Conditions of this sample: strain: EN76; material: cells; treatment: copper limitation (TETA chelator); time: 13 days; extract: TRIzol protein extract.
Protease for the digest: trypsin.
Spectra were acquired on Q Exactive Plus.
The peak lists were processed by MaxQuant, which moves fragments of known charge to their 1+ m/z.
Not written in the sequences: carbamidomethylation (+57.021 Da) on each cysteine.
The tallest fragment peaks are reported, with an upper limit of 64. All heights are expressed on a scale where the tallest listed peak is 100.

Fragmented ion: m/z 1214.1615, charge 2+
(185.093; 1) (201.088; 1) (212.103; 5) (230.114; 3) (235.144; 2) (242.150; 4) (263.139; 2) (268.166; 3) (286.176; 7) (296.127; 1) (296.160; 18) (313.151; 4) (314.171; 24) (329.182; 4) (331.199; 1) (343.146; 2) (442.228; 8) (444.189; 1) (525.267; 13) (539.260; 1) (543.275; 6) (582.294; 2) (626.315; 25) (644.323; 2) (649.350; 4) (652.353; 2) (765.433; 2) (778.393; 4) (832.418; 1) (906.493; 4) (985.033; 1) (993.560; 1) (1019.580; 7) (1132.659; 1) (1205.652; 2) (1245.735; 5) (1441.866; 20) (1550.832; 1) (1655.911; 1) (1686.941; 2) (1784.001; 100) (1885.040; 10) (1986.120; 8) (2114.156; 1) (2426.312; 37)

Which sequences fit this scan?
#1 (ac)-ASIQTTPGGMPVLILKEGTKESK (prob. 0.99)

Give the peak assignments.
y6: 649.350
y7: 778.393
y8: 906.493
y9: 1019.580
y10: 1132.659
y11: 1245.735
y13: 1441.866
y16: 1686.941
y17: 1784.001
y18: 1885.040
y19: 1986.120
y19^2: 993.560
y20: 2114.156
b2: 201.088
b3: 314.171
b4: 442.228
b5: 543.275
b6: 644.323
y19-NH3^2: 985.033
b3-H2O: 296.160
b5-H2O: 525.267
b6-H2O: 626.315
a3: 286.176
precursor-NH3^2: 1205.652
int(PGG): 212.103
int(QT): 230.114
int(IQ): 242.150
int(TPGG): 313.151
int(SIQ): 329.182
int(PGGM): 343.146

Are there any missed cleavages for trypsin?
2, C-terminal to K16 and K20.